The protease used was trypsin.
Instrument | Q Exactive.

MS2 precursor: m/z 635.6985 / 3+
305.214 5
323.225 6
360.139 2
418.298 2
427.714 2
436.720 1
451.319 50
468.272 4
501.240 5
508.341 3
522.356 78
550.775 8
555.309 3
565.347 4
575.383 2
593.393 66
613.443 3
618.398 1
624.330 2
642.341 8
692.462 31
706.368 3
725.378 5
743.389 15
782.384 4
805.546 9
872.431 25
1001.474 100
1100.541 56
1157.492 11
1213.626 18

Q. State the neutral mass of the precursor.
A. The calculation (m/z − 1.00728) × 3 returns 1904.074 Da.

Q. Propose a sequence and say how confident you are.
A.
1) [+304.2071]-YSSTEEVLVAAK[+304.2071] - near certain

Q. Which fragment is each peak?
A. 451.319 y1, 522.356 y2, 593.393 y3, 692.462 y4, 805.546 y5, 468.272 b1, 555.309 b2, 642.341 b3, 743.389 b4, 872.431 b5, 1001.474 b6, 1100.541 b7, 1213.626 b8, 575.383 y3-H2O, 624.330 b3-H2O, 725.378 b4-H2O, 360.139 internal TEE, 305.214 cleaved tag